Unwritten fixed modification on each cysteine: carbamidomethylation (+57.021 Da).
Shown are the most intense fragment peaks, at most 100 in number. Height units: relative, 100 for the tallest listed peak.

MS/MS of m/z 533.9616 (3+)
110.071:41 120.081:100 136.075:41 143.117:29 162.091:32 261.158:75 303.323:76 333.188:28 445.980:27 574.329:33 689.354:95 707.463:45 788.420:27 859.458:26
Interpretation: ITNDIAIAVDQLGTR
Confidence: 0.90
Could also be: n/a
Matched intensity: 31%
Cleavages seen: 5 of 14
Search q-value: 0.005
Precursor neutral mass: 1598.863 Da
Residues the ladder does not order: I1-I7, Q11-L12, G13-R15
Peak labels:
ion	m/z
y3	333.188
y5	574.329
y6	689.354
y7	788.420
y8	859.458

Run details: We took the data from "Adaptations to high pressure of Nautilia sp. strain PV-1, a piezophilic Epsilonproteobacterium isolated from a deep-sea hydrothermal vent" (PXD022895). Material from Nautilia sp. PV-1 was analysed. Recorded for this sample: strain: PV-1; material: cells; genome: NZ_CP026530. Digestion was done with trypsin. Measurements were performed with Q Exactive HF as the instrument.